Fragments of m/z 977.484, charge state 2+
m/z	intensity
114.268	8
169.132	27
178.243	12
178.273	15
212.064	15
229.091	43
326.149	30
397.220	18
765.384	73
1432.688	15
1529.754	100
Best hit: NNPVPPELTLDYYGFSK
Assignment confidence: fairly confident, 90%
PTMs: none | Molecular formula: C91H132N20O28 | Matched intensity: 77% | Backbone bonds with an ion: 4 of 16 | Observed mass: 1952.953 Da
Fragment annotation:
1529.754 → y13
765.384 → y13 2+
229.091 → b2
326.149 → b3
1432.688 → y12
212.064 → b2-NH3

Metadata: Conditions of this sample: organism: Saccharomyces cerevisiae. For digestion, trypsin was used. The method of fragmentation was HCD.